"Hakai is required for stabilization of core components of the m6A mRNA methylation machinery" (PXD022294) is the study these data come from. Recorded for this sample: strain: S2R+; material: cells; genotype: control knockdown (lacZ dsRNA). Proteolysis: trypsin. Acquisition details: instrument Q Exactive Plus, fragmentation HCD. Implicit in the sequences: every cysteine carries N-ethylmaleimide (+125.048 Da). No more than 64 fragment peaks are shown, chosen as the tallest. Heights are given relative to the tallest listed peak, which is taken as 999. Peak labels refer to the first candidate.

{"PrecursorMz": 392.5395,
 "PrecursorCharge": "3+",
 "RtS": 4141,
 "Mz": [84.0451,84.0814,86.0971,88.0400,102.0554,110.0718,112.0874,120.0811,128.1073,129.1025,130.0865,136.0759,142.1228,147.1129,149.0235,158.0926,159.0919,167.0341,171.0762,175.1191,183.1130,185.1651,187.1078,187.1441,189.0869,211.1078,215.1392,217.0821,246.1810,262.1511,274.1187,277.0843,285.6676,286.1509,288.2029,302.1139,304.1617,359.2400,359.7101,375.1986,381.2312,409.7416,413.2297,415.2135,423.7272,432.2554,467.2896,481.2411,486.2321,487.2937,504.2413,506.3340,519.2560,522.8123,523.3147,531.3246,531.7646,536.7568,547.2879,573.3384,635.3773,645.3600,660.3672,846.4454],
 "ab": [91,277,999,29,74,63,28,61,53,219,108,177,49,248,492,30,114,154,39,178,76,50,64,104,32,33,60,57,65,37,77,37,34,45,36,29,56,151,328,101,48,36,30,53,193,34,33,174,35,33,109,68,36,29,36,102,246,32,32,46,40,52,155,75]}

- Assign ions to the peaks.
  84.0451 imm(E-H2O)
84.0814 imm(K-NH3)
86.0971 imm(L/I)
88.0400 imm(D)
102.0554 imm(E)
112.0874 imm(R-NH3)
129.1025 y1-H2O
130.0865 y1-NH3
147.1129 y1
159.0919 imm(W)
187.1441 a2
215.1392 b2
415.2135 y6-NH3²⁺
423.7272 y6²⁺
432.2554 y3
481.2411 y7²⁺
531.3246 y4
531.7646 y8²⁺
660.3672 y5
846.4454 y6

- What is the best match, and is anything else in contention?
  LTDWEVREK, 0.99

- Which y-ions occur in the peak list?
  y1, y3, y4, y5, y6, y7 and y8.

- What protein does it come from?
  BcDNA.LD23634 (BcDNA.LD23634, Q9V3Y5), residues 460 to 468.

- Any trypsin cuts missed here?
  1 missed, following R7.